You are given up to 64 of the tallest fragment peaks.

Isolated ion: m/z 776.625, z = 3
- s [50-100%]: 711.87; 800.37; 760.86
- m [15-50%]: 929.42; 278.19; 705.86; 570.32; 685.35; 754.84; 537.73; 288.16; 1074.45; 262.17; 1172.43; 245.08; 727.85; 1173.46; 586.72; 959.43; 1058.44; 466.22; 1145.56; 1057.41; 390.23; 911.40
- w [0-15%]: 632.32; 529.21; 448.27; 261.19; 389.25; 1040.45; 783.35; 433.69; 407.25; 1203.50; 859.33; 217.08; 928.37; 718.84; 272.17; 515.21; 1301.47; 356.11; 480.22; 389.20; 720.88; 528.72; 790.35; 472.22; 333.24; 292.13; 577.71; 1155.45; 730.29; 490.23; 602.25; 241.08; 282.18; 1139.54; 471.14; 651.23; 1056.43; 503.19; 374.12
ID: K[Label:2H(4)]SLDS[Phospho]DES[Phospho]EDEEDDYQQK[Label:2H(4)] - high
PTMs: a SILAC label on K1, phosphorylation on S5, phosphorylation on S8 and a SILAC label on K18; Formula: C86H124[2H]8N22O49P2; Monoisotopic mass: 2326.8491 Da; Matched intensity: 37%; Bond coverage: 8 of 17; From protein: 28 kDa heat- and acid-stable phosphoprotein (PDAP1, Q13442); Position in protein: 56-73; Protein's organism: Homo sapiens; Measured neutral mass: 2326.853 Da
Ions assigned:
- 407.25: y3
- 570.32: y4
- 685.35: y5
- 800.37: y6
- 929.42: y7
- 333.24: b3
- 448.27: b4
- 730.29: b6
- 261.19: y2-H2O
- 262.17: y2-NH3
- 390.23: y3-NH3
- 783.35: y6-NH3
- 911.40: y7-H2O
- 1040.45: y8-H2O
- 632.32: b6-H3PO4
- 928.37: b8-H3PO4
- 1057.41: b9-H3PO4
- 1172.43: b10-H3PO4
- 586.72: b10-H3PO4++
- 1301.47: b11-H3PO4
- 651.23: b11-H3PO4++
- 356.11: internal EDE-H2O
- 374.12: internal EDE

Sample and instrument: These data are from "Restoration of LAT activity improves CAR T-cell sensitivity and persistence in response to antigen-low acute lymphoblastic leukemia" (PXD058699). The sample analysed here came from Homo sapiens. Sample conditions: strain: Jurkat (CD22BBz CAR clone) co-incubated with NALM6; material: cells; time: 15 min co-incubation; extract: phosphopeptides (TiO2 and Fe-NTA enrichment); fraction: high pH fraction 6. Proteolysis: trypsin. Run on Q Exactive HF-X, fragmented with HCD.